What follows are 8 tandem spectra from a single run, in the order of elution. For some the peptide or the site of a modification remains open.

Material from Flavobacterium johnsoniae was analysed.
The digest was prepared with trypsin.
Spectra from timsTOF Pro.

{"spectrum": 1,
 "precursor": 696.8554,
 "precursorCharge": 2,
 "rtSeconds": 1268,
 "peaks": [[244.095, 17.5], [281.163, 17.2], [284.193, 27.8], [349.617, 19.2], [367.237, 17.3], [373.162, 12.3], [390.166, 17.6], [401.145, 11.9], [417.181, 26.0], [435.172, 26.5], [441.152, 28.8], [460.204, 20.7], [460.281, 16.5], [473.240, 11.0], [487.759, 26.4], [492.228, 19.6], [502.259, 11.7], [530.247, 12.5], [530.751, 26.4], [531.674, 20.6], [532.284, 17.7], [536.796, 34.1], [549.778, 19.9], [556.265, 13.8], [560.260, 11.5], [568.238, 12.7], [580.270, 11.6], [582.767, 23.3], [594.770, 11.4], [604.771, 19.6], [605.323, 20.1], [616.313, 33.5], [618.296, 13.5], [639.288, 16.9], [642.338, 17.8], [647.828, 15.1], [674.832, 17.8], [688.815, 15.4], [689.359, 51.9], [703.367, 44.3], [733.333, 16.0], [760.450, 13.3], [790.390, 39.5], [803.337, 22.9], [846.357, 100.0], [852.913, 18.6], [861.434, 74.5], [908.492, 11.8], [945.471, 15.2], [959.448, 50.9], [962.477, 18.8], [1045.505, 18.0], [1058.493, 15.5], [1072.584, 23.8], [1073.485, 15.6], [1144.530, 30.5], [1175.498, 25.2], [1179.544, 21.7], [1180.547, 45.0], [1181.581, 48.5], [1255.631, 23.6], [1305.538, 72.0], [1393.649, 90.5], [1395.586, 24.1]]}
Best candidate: VIAM(ox)TASGADEIAK, secure
Peak annotations:
460.281 → y(4)
703.367 → y(7)
790.390 → y(8)
861.434 → y(9)
962.477 → y(10)
1180.547 → y(12)
284.193 → b(3)
532.284 → b(5)
945.471 → y(10)-NH3
367.237 → b(4)-CH4SO

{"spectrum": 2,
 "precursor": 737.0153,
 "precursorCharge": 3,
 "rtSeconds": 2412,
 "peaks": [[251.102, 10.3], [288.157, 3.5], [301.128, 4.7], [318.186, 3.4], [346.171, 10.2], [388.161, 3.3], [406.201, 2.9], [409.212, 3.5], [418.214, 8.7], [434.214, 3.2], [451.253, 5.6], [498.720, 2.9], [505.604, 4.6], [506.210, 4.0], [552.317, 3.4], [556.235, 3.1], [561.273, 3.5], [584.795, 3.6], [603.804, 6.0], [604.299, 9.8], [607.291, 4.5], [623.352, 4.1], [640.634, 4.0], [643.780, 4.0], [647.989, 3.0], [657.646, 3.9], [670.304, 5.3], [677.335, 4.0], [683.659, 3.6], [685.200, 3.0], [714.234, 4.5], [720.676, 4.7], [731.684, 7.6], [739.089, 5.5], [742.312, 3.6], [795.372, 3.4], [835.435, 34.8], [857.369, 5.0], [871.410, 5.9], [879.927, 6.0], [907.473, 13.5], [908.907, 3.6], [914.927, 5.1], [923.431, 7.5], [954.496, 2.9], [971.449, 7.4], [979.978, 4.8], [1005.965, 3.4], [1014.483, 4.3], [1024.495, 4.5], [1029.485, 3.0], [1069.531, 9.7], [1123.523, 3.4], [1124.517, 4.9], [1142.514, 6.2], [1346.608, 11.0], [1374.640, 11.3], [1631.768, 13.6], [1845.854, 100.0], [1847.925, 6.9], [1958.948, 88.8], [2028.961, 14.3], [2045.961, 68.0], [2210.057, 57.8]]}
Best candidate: YSLSQNYFHYAPDATYLR, secure
Peak annotations:
552.317 → y(4)
623.352 → y(5)
835.435 → y(7)
418.214 → y(7)++
1069.531 → y(9)
603.804 → y(10)++
677.335 → y(11)++
879.927 → y(14)++
1845.854 → y(15)
923.431 → y(15)++
1958.948 → y(16)
979.978 → y(16)++
2045.961 → y(17)
251.102 → b(2)
409.212 → y(7)-H2O++
871.410 → y(14)-NH3++
914.927 → y(15)-NH3++
971.449 → y(16)-NH3++
2028.961 → y(17)-NH3
1014.483 → y(17)-H2O++
346.171 → b(3)-H2O
561.273 → b(5)-H2O
643.780 → b(10)-NH3++
288.157 → internal SLS
301.128 → internal HY

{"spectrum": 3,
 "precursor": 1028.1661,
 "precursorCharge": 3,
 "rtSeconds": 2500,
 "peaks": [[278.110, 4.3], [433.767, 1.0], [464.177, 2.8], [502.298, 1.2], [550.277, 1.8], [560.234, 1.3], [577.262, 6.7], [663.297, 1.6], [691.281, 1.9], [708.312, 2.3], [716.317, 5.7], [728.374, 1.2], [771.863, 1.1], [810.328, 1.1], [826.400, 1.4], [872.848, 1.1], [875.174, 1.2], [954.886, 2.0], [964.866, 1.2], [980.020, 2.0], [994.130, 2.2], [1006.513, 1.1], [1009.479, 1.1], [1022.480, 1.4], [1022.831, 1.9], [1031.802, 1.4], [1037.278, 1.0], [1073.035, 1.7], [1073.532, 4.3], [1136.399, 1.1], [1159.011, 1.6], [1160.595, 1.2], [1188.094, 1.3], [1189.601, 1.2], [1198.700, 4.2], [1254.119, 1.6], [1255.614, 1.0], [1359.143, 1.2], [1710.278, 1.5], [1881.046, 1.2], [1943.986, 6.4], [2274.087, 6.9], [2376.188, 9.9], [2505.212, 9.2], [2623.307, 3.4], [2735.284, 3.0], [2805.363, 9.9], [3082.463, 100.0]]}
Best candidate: NYADIMTEGEMEAELTSPPHVPKPVGNR, probable
Peak annotations:
433.767 → y(8)++
502.298 → y(9)++
980.020 → y(18)++
1073.035 → y(20)++
2274.087 → y(21)
1188.094 → y(22)++
2805.363 → y(26)
278.110 → b(2)
464.177 → b(4)
577.262 → b(5)
708.312 → b(6)
1359.143 → y(25)-NH3++
560.234 → b(5)-NH3
691.281 → b(6)-NH3
1022.480 → precursor-NH3+++
3082.463 → precursor

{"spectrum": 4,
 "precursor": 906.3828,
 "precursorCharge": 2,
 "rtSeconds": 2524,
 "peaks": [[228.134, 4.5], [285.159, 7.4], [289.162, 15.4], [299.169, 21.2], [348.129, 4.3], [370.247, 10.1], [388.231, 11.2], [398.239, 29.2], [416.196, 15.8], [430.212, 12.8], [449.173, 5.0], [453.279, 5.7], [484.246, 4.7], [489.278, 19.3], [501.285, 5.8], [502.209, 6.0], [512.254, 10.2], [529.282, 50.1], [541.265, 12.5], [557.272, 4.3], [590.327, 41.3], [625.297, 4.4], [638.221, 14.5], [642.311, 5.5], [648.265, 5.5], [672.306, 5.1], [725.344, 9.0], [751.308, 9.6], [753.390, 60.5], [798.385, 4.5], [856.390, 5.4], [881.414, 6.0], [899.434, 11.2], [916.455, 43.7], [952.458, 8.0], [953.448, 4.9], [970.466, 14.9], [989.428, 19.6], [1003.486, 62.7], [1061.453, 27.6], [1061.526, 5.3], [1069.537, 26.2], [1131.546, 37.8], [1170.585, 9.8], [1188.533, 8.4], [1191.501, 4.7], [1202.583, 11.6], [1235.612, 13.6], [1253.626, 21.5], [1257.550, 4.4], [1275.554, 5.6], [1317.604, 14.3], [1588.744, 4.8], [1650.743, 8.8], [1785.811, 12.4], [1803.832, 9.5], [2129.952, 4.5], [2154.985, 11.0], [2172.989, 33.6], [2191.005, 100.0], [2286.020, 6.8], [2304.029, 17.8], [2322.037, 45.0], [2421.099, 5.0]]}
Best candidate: DFMDEIPC(cam)PVC(cam)EGSR, uncertain
Peak annotations:
1061.453 → y(9)
638.221 → b(5)
751.308 → b(6)
430.212 → y(4)-H2O
Probable second peptide in the scan: INAVMPDGTAVTTMDAQSYYTTVGGR, charge 3, m/z 907.10; its peaks: b(2) 228.134, y(3) 289.162, b(3) 299.169, y(4) 388.231, b(4) 398.239, y(5) 489.278, b(5) 529.282, y(6) 590.327, y(7) 753.390, b(8) 798.385, b(9) 899.434, y(8) 916.455, b(10) 970.466, y(9) 1003.486, b(11) 1069.537, y(10) 1131.546, b(12) 1170.585, y(11) 1202.583, y(12) 1317.604, b(16) 1588.744, y(15) 1650.743, b(18) 1803.832, b(20) 2129.952, y(21) 2191.005, y(22) 2322.037, y(23) 2421.099

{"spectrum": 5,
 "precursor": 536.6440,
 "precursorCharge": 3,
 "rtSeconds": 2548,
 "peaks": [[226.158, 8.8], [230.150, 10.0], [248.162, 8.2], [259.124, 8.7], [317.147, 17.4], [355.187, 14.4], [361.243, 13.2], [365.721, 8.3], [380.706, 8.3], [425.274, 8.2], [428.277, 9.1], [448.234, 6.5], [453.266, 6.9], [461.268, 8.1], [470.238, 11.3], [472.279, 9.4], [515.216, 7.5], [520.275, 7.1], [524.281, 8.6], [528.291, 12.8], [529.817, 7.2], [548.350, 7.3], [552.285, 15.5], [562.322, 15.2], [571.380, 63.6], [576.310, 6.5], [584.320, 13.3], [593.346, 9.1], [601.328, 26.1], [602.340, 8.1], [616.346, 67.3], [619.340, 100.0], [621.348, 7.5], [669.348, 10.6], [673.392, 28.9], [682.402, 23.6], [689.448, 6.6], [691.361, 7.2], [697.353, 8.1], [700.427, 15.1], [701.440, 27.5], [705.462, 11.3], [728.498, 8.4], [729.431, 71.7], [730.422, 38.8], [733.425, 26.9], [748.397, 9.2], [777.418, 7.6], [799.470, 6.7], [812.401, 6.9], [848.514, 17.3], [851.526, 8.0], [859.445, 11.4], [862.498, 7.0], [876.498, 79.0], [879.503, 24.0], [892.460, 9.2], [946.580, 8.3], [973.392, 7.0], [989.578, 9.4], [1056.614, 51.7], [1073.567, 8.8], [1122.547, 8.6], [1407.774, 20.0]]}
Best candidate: KPVGSFLFLGTTGVGK, probable
Peak annotations:
461.268 → y(5)
562.322 → y(6)
619.340 → y(7)
879.503 → y(9)
226.158 → b(2)
616.346 → b(6)
729.431 → b(7)
876.498 → b(8)
989.578 → b(9)
601.328 → y(7)-H2O
701.440 → a(7)
317.147 → internal GTTG

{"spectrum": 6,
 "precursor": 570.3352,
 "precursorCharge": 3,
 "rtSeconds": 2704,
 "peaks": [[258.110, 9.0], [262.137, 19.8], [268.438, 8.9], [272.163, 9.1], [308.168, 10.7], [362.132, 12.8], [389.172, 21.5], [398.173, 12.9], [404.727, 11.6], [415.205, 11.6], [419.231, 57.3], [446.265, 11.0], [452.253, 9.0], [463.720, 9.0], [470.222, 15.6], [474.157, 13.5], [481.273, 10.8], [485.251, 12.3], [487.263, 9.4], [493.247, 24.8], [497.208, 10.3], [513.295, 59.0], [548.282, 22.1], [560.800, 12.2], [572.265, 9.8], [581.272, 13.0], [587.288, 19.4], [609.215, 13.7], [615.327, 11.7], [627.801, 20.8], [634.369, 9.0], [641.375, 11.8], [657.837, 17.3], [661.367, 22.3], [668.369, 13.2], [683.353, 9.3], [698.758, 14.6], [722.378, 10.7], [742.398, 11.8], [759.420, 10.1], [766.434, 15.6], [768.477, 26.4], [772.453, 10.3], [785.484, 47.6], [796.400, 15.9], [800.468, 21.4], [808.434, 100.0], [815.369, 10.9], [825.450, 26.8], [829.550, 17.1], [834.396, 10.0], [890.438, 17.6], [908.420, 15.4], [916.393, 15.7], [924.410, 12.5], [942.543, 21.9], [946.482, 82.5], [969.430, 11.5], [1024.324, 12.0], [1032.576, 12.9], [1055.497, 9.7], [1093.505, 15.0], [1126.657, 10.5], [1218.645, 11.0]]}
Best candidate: IIEQVQNVNLINALK, uncertain
Peak annotations:
785.484 → y(7)
1126.657 → y(10)
825.450 → b(7)
808.434 → b(7)-NH3

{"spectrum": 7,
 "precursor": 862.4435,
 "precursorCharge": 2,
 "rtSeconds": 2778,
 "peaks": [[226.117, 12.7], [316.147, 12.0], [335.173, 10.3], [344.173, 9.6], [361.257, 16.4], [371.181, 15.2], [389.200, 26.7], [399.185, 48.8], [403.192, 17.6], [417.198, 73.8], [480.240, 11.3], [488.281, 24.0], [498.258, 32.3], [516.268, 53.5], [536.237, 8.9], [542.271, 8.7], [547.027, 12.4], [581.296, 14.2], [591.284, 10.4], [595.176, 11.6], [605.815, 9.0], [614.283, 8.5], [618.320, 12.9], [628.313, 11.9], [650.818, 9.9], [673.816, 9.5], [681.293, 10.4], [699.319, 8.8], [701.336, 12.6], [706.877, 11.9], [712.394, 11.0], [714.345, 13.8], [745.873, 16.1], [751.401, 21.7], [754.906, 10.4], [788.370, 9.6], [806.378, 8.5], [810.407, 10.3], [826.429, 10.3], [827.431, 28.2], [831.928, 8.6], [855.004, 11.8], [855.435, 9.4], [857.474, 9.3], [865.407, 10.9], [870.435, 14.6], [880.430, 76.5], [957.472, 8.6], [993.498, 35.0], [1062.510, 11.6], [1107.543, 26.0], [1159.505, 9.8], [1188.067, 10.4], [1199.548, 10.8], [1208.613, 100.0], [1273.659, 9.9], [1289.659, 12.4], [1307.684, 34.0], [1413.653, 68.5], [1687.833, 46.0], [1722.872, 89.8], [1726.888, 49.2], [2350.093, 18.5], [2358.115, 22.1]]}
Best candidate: ESSIVTNIENFETLK, probable
Peak annotations:
751.401 → y(6)
880.430 → y(7)
1208.613 → y(10)
1307.684 → y(11)
417.198 → b(4)
516.268 → b(5)
1289.659 → y(11)-H2O
399.185 → b(4)-H2O
498.258 → b(5)-H2O
826.429 → b(8)-H2O
389.200 → a(4)

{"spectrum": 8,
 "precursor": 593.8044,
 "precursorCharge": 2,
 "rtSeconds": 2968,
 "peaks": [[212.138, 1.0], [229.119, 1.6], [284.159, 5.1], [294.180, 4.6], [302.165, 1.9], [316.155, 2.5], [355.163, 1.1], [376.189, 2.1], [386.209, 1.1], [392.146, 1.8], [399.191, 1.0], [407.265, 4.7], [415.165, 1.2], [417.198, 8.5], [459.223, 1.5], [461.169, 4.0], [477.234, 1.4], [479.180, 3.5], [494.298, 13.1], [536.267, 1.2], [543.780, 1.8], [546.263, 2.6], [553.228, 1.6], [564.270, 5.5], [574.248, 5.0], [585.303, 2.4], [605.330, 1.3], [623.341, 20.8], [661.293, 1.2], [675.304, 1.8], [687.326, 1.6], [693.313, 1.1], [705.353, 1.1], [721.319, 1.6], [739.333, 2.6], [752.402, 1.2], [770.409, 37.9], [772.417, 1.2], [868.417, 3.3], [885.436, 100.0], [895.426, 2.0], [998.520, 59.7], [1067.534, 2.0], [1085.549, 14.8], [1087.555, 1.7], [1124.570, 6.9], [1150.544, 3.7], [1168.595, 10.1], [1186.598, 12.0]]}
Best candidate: TSIDFESLFK, secure
Peak annotations:
294.180 → y(2)
407.265 → y(3)
494.298 → y(4)
623.341 → y(5)
770.409 → y(6)
885.436 → y(7)
998.520 → y(8)
1085.549 → y(9)
417.198 → b(4)
564.270 → b(5)
693.313 → b(6)
605.330 → y(5)-H2O
752.402 → y(6)-H2O
868.417 → y(7)-NH3
1067.534 → y(9)-H2O
284.159 → b(3)-H2O
399.191 → b(4)-H2O
675.304 → b(6)-H2O
1186.598 → precursor
229.119 → internal ID
376.189 → internal IDF
392.146 → internal DFE
477.234 → internal FESL
479.180 → internal DFES